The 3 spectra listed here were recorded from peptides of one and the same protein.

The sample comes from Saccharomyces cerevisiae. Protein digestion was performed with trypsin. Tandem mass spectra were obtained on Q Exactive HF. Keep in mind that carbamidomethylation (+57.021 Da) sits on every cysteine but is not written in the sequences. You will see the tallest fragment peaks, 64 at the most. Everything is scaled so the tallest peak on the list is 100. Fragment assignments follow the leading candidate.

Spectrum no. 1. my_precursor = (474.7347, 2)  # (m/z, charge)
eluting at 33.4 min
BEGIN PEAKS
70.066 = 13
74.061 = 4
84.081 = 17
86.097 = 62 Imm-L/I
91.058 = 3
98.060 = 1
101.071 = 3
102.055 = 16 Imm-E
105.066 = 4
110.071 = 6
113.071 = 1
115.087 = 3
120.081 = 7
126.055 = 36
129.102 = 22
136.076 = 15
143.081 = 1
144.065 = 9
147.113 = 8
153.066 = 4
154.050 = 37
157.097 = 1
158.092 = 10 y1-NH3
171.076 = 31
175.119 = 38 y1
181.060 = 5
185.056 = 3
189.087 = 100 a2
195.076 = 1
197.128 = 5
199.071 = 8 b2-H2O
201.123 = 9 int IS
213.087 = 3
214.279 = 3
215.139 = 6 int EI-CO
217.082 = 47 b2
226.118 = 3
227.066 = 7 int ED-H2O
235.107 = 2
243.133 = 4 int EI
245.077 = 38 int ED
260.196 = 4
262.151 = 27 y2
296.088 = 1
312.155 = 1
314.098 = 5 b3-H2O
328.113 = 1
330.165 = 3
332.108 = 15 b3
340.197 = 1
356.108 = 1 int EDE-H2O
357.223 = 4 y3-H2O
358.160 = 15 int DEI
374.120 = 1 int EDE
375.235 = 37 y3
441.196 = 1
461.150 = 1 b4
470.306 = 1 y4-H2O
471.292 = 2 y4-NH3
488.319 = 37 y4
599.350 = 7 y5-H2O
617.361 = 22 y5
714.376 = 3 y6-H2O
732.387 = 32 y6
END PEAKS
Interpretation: SEDEIISR
Assignment confidence: confident
Also possible: n/a

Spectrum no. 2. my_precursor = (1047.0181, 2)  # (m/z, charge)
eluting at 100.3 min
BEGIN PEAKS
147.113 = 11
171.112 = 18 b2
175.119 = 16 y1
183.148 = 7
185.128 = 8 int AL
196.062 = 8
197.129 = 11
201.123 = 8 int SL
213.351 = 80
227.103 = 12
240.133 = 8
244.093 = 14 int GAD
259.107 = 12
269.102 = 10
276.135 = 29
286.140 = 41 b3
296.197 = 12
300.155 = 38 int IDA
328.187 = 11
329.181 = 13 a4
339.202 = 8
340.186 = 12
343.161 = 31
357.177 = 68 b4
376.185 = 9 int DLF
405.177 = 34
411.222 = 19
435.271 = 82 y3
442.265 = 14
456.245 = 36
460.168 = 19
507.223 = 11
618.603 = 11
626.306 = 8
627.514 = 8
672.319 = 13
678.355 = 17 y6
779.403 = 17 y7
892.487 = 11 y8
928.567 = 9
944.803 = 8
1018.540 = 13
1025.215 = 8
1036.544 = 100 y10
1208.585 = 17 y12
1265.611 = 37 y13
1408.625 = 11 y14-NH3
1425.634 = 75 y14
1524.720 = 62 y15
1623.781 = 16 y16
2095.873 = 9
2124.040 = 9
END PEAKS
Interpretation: GIDALVVCGGDGSLTGADLFR
Assignment confidence: confident
Also possible: n/a

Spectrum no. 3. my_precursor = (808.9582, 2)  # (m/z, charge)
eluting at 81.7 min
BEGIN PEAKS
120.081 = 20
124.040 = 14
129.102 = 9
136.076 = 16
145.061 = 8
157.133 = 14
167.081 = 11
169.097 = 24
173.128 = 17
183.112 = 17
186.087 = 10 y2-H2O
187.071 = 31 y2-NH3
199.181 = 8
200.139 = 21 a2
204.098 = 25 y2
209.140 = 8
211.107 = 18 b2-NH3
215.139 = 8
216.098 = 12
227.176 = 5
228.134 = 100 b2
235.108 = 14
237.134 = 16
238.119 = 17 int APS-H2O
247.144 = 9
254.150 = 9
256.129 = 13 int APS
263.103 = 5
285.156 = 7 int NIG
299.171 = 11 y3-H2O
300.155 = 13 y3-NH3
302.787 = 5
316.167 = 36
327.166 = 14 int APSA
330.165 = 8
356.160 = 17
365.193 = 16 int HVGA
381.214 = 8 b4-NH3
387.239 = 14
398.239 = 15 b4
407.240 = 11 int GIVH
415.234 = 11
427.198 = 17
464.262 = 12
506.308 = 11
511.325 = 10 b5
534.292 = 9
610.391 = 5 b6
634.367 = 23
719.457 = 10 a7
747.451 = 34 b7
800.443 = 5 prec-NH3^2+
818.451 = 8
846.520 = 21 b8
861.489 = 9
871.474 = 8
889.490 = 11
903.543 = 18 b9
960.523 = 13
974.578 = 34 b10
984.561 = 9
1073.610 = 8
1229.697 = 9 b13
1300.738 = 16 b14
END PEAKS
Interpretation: LNIGIVHVGAPSAALNA
Assignment confidence: confident
Also possible: n/a

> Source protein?
ATP-dependent 6-phosphofructokinase subunit alpha (PFK1, P16861).

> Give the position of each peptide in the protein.
SEDEIISR (179-186), GIDALVVCGGDGSLTGADLFR (299-319), LNIGIVHVGAPSAALNA (594-610).

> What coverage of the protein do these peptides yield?
Sequence coverage is 5% (46 of 987 residues).